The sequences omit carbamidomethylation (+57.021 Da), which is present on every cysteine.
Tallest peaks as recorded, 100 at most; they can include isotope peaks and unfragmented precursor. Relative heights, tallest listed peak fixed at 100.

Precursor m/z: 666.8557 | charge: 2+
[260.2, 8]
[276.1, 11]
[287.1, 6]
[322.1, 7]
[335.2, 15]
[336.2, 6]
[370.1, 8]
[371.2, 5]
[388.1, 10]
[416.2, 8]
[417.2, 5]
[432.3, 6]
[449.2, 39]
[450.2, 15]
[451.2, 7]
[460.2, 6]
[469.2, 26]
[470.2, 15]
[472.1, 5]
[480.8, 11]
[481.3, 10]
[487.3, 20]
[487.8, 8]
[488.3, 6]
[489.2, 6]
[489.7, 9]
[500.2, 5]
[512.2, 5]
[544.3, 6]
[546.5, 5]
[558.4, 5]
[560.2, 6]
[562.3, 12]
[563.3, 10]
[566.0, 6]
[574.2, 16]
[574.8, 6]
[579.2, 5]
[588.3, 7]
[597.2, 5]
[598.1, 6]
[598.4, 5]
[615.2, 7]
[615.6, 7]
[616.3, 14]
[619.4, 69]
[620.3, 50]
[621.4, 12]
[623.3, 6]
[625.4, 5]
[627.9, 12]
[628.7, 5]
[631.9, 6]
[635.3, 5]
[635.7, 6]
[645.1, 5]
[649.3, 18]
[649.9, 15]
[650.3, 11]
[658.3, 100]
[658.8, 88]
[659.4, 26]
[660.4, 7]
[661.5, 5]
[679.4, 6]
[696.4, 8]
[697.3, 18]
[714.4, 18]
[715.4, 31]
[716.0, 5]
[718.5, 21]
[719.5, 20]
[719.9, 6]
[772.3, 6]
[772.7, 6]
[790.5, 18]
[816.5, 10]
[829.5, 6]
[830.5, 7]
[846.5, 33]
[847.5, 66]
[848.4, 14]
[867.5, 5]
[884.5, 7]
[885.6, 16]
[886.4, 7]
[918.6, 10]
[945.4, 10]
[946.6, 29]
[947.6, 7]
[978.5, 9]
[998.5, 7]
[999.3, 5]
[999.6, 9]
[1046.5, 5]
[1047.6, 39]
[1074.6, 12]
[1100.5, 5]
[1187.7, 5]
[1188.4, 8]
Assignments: y3 335.2 | y4 449.2 | y5 562.3 | y6 619.4 | y7 718.5 | y8 846.5 | y9 945.4 | b4 287.1 | b5 388.1 | b6 487.3 | b7 615.2 | b8 714.4 | b10 884.5 | b11 998.5 | y4-NH3 432.3 | y5-H2O 544.3 | y8-NH3 829.5 | b5-H2O 370.1 | b6-H2O 469.2 | b7-H2O 597.2 | b8-H2O 696.4 | b8-NH3 697.3 | b10-NH3 867.5 | p-H2O++ 658.3 | p-NH3++ 658.8 | y4 13C 450.2
Putative peptide: ASGATVQVGINTSK, probability 0.99
Mods: none
Formula: C55H97N17O21
Error: -5.7 ppm
Cleavages seen: 8 of 13
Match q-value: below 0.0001

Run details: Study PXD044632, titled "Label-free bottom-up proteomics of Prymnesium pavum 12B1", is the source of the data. Sampled organism(s): Prymnesium parvum. Bottom-up label-free proteomics of the haptophyte alga Prymnesium parvum strain 12B1, aimed at finding tryptic peptides that confirm expression of the putative giant PKZILLA polyketide synthase proteins. One cell pellet was digested and injected three times as technical replicates. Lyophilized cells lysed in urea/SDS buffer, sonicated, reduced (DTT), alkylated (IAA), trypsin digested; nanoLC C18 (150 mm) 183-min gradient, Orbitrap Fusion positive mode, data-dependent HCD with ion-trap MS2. Conditions of this sample: strain: 12B1; material: lyophilized cell pellet; extract: tryptic peptides (urea/SDS lysate). Proteins were cut into peptides with trypsin. Instrument = Orbitrap Fusion; fragmentation = CID. Low-resolution MS/MS; allow 0.5 m/z on fragment masses.